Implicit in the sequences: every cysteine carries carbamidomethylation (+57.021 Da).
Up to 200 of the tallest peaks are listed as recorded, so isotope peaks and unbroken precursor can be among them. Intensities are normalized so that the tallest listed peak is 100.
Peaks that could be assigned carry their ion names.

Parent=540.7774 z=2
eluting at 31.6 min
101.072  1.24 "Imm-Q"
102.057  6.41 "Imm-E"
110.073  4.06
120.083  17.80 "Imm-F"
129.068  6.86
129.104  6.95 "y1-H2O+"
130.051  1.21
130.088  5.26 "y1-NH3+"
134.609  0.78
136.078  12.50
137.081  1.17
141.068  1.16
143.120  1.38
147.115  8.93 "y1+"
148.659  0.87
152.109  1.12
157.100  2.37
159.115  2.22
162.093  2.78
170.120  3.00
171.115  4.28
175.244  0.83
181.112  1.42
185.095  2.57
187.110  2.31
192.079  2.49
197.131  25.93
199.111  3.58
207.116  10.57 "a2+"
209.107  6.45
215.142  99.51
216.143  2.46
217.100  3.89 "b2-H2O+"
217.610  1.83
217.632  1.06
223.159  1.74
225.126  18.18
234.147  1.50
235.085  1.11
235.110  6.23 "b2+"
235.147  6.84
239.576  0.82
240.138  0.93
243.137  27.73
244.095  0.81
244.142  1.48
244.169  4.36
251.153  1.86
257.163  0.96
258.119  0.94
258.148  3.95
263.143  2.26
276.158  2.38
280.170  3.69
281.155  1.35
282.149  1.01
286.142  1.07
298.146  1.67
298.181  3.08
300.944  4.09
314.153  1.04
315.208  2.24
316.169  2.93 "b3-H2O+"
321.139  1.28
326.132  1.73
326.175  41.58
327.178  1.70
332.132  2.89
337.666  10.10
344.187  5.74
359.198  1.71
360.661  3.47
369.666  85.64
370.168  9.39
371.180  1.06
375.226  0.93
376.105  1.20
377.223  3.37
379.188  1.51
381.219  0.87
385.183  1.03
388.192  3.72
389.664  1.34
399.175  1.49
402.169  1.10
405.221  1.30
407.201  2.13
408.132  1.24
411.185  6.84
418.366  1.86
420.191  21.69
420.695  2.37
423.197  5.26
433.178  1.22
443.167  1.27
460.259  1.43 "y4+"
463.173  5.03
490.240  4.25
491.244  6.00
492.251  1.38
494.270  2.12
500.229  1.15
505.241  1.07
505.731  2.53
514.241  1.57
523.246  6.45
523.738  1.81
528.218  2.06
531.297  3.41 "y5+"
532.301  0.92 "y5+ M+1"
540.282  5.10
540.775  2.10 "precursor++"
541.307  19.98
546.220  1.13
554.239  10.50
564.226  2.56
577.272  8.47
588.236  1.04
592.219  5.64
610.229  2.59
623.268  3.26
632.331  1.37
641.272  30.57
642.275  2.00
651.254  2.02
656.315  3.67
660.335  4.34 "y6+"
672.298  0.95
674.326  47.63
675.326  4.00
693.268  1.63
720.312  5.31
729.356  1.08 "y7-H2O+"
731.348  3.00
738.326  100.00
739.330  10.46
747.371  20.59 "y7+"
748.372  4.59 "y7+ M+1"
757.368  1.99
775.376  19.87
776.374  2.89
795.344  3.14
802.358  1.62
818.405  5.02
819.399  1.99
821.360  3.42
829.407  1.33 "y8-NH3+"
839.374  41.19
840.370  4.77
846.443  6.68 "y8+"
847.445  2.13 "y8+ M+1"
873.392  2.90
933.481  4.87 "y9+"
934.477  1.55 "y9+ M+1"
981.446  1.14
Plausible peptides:
1) FSVSEANQAK | 0.90
Molecular formula: C46H73N13O17 | Calculated mass: 1079.5247 Da | Mass error: +14.3 ppm | Explained intensity: 12% | Cleavages seen: 7 of 9 | From protein: Nuclease SbcCD subunit D (sbcD, A0A2R7ZZT4) | Protein positions: 231-240 | Precursor neutral mass: 1079.540 Da
Looks chimeric with: EITPSMM(+15.99)EK [z=2] - b2+ 243.14, y2+ 276.16, b3+ 344.19, y3+ 423.20, y4+ 554.24, y5+ 641.27, y6+ 738.33, y7+ 839.37

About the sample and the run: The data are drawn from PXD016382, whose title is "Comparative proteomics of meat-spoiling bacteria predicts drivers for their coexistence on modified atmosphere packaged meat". Sample details: material: bacterial cells; medium: meat simulation medium; time: exponential growth phase. Protein cleavage by trypsin. Data were collected with HCD fragmentation on Q Exactive HF-X.